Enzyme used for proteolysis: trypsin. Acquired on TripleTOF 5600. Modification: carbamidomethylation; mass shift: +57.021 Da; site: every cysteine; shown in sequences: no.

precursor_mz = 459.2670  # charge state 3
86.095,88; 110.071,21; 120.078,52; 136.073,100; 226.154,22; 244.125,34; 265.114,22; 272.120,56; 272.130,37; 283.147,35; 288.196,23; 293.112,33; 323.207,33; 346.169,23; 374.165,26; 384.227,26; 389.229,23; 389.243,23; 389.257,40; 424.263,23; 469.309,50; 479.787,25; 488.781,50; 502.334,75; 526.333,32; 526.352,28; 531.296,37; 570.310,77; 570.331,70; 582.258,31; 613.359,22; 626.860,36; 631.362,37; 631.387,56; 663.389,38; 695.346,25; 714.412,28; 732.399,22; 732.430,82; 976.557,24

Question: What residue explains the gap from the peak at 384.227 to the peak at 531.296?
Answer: The gap equals 147.069 and corresponds to phenylalanine (F), which has a residue mass of 147.068.

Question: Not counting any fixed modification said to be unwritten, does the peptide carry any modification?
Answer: No modifications to list.

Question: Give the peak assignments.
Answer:
- immonium L/I, 86.095
- y6, 732.430
- y4, 502.334
- y5, 631.387
- y3, 389.257
- b5, 531.296
- y6-H2O, 714.412
- b4, 384.227
- y5-H2O, 613.359

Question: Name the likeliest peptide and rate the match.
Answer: AAQIFITELTLR (confidence 0.99)

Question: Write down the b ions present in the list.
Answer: b4 and b5.